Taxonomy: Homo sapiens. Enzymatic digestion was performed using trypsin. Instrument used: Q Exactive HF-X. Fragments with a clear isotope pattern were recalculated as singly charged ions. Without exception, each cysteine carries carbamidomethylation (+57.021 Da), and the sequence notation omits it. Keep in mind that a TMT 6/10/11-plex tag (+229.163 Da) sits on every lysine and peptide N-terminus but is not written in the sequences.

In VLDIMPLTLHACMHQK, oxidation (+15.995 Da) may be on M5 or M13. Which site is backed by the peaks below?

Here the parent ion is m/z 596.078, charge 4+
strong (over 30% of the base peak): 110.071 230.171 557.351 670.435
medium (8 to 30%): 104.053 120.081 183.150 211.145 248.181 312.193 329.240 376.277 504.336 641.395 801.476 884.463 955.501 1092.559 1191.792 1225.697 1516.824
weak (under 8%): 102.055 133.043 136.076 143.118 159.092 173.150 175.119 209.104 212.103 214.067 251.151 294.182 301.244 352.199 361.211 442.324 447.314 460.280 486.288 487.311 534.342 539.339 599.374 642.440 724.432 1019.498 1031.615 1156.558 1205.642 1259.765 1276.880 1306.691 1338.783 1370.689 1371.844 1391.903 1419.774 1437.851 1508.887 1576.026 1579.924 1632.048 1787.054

Evidence: b5 at 801.476, y6 at 1019.498 and y7 at 1156.558. Fits M13. Does not fit M5. With the modification at M13, the peptide reads VLDIMPLTLHACM(+15.99)HQK.

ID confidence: 99%
Fragment assignments: 557.35 is b3, 230.17 is intact tag, 110.07 is imm H, 670.44 is b4, 376.28 is y1, 104.05 is imm M, 1092.56 is y7-CH4SO, 801.48 is b5, 183.15 is PL-CO internal, 955.50 is y6-CH4SO, 504.34 is y2, 641.40 is y3, 884.46 is y5-CH4SO, 211.15 is PL internal, 329.24 is b1, 1516.82 is y11-CH4SO, 312.19 is PLT internal, 294.18 is PLT-H2O internal, 442.32 is b2, 209.10 is HA internal, 1156.56 is y7, 1306.69 is y9-CH4SO, 724.43 is y4-CH4SO, 301.24 is a1, 1019.50 is y6, 642.44 is a4, 352.20 is TLH internal, 251.15 is LH internal, 1205.64 is y8-CH4SO, 539.34 is b3-H2O, 1370.69 is y9, 1419.77 is y10-CH4SO, 487.31 is y2-NH3, 133.04 is imm C(cam)